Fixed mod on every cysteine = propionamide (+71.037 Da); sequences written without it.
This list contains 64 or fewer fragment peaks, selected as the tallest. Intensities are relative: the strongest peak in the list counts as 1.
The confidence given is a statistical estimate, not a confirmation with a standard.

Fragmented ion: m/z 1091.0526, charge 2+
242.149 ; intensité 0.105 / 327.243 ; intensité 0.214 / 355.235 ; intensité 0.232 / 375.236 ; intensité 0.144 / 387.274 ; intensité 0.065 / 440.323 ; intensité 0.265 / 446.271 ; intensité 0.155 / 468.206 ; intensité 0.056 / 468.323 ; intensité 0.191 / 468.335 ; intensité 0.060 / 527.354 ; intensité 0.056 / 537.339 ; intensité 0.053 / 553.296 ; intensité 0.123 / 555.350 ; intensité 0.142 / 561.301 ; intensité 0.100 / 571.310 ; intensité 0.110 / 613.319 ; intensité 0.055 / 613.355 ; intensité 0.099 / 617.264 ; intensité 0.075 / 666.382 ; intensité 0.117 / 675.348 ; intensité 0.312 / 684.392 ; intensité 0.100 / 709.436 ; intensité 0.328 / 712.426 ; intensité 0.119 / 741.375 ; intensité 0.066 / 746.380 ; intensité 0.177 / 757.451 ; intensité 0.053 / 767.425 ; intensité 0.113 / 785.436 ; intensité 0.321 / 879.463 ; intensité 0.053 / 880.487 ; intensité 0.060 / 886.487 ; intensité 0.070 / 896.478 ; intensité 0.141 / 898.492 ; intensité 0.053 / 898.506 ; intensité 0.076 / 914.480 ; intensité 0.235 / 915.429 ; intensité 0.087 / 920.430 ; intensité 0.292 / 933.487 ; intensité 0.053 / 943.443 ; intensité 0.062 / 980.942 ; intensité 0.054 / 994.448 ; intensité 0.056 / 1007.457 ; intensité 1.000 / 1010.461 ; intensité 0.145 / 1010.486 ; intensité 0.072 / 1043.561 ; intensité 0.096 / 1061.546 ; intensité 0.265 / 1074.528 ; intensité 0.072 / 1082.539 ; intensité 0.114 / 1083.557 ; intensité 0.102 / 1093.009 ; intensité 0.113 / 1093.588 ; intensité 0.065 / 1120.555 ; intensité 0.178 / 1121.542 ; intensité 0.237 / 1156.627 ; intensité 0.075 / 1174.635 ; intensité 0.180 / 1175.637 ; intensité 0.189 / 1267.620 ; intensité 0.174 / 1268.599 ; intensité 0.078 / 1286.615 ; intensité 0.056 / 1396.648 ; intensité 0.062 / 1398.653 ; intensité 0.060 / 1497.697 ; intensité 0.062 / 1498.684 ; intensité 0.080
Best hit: GLAILSETEFLSCANDASIR (very high)
Formula: C93H153N25O33S
Precursor error: +5.6 ppm
Intensity explained: 64%
Cleavages seen: 15 of 19
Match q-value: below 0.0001
Protein: Phospholipase A-2-activating protein (PLAA, Q9Y263)
Annotated peaks:
242.149	b(3)
355.235	b(4)
375.236	y(3)
440.323	a(5)
446.271	y(4)
468.323	b(5)
527.354	a(6)
537.339	b(6)-H2O
555.350	b(6)
561.301	y(5)
666.382	b(7)-H2O
675.348	y(6)
684.392	b(7)
746.380	y(7)
767.425	b(8)-H2O
785.436	b(8)
886.487	a(9)
896.478	b(9)-H2O
914.480	b(9)
920.430	y(8)
1007.457	y(9)
1061.546	b(10)
1082.539	p-NH3++
1120.555	y(10)
1156.627	b(11)-H2O
1174.635	b(11)
1175.637	b(11) iso1
1267.620	y(11)
1396.648	y(12)
1497.697	y(13)

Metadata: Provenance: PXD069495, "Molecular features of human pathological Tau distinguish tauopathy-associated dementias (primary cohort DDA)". The sample was taken from Homo sapiens. The sample: material: cerebral cortex; clinical group: chronic traumatic encephalopathy; extract: sarkosyl-insoluble fraction. Proteins were subjected to digestion with trypsin. The instrument used was timsTOF Pro.